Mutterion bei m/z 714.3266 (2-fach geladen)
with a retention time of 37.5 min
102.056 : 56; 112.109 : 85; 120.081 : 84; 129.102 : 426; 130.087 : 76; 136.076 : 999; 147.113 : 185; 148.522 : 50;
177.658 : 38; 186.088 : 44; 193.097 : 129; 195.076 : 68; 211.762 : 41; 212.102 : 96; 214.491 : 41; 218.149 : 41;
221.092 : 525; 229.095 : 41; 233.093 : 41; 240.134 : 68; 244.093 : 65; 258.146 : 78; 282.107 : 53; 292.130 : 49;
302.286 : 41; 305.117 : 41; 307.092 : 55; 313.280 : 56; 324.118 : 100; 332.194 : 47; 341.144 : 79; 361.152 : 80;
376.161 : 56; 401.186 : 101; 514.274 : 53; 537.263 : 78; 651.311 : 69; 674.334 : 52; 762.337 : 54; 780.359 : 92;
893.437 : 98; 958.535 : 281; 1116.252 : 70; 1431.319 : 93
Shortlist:
#1 YGANELENNFEK [0.99]
Modifications: none | Chemical formula: C62H90N16O23 | Calculated mass: 1426.6365 Da | Mass error: +1.5 ppm | Bonds covered: 7 of 11 | Stretches of unproven order: Y1-G2, N4-E5, N9-E11
Peak labels:
  102.056 E immonium
  120.081 F immonium
  129.102 y1-H2O
  130.087 y1-NH3
  136.076 Y immonium
  147.113 y1
  186.088 internal AN
  193.097 a2
  221.092 b2
  229.095 internal NN
  244.093 internal NE
  258.146 y2-H2O
  292.130 b3
  376.161 internal NNF
  537.263 y4
  651.311 y5
  762.337 y6-H2O
  780.359 y6
  893.437 y7

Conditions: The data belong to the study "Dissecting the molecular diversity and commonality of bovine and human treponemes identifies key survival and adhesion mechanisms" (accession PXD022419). Recorded for this sample: organism: Treponema pedis; material: cell pellet. The digesting enzyme was trypsin. Instrument: Q Exactive.